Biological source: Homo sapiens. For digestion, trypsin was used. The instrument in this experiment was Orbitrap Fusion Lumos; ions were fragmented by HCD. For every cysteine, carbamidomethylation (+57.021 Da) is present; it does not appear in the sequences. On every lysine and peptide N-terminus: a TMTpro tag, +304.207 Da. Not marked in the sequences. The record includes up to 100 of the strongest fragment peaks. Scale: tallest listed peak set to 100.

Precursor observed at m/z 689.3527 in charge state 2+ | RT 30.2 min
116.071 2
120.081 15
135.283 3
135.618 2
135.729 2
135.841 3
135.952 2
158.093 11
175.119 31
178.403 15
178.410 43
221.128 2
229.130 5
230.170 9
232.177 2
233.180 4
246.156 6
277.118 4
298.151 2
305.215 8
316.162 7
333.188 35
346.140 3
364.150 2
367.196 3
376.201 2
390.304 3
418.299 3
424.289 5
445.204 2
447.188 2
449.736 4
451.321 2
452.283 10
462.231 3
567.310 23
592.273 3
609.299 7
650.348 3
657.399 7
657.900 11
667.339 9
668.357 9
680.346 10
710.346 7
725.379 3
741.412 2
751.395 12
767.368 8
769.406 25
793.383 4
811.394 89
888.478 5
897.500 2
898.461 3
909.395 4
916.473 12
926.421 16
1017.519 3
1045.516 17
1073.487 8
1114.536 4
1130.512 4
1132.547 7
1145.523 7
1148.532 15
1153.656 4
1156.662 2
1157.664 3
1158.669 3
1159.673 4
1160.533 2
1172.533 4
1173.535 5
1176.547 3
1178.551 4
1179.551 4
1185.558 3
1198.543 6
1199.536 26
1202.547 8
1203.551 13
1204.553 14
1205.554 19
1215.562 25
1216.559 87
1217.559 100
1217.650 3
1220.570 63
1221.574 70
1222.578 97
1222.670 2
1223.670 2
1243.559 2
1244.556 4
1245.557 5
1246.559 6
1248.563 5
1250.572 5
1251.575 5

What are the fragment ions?
120.08 is imm F, 158.09 is y(1)-NH3, 175.12 is y(1), 229.13 is y(2)-NH3, 246.16 is y(2), 305.22 is whole tag, 316.16 is y(3)-NH3, 333.19 is y(3), 346.14 is int. FES-H2O, 364.15 is int. FES, 424.29 is a(1), 445.20 is y(4)-NH3, 452.28 is b(1), 462.23 is y(4), 567.31 is b(2), 592.27 is y(5)-NH3, 609.30 is y(5), 650.35 is b(3)-H2O, 668.36 is b(3), 680.35 is prec-H2O++, 710.35 is y(6), 741.41 is a(4), 751.40 is b(4)-H2O, 769.41 is b(4), 793.38 is y(7)-H2O, 811.39 is y(7), 888.48 is a(5), 898.46 is b(5)-H2O, 909.40 is y(8)-NH3, 916.47 is b(5), 926.42 is y(8), 1017.52 is a(6), 1045.52 is b(6), 1114.54 is b(7)-H2O, 1132.55 is b(7)

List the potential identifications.
FDTTFESAR
Estimated confidence: 99%